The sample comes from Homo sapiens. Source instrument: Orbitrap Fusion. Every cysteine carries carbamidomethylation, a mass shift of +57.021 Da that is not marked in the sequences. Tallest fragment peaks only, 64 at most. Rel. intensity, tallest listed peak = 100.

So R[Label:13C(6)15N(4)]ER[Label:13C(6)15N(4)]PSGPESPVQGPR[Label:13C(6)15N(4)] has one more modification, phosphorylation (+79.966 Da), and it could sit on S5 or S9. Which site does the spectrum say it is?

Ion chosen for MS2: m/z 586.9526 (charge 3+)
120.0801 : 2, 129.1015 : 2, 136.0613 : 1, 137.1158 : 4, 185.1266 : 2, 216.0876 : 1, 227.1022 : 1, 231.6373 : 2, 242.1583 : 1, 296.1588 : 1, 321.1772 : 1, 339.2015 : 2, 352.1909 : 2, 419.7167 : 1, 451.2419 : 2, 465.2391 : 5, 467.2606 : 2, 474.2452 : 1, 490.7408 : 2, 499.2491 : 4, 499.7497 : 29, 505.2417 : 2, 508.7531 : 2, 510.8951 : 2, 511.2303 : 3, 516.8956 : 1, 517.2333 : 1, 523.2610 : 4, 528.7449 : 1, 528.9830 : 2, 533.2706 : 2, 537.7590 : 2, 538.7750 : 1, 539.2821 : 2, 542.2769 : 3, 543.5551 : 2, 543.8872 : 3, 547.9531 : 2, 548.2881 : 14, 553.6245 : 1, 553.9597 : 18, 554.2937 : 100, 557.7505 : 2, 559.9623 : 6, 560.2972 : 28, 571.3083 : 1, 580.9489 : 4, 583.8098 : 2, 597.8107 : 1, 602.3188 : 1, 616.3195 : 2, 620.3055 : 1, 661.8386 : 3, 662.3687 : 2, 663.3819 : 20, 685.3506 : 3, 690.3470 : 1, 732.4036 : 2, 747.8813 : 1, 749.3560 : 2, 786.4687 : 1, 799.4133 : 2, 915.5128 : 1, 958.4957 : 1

The site that agrees with b6^2+ at 352.1909, b8^2+ at 465.2391 and y9^2+ at 528.7449 is S9 and not S5. Site assignment: S9 (R[Label:13C(6)15N(4)]ER[Label:13C(6)15N(4)]PSGPES[Phospho]PVQGPR[Label:13C(6)15N(4)]).

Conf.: 99%
Labelled peaks: 185.1266 (y1) | 339.2015 (y3) | 467.2606 (y4) | 663.3819 (y6) | 528.7449 (y9^2+) | 296.1588 (b2) | 231.6373 (b3^2+) | 352.1909 (b6^2+) | 465.2391 (b8^2+) | 732.4036 (y7-H3PO4) | 958.4957 (y9-H3PO4) | 747.8813 (y14-H3PO4^2+) | 499.7497 (b9-H3PO4^2+) | 597.8107 (b11-H3PO4^2+) | 661.8386 (b12-H3PO4^2+) | 690.3470 (b13-H3PO4^2+) | 554.2937 (precursor-H3PO4^3+) | 580.9489 (precursor-H2O^3+) | 227.1022 (PE internal)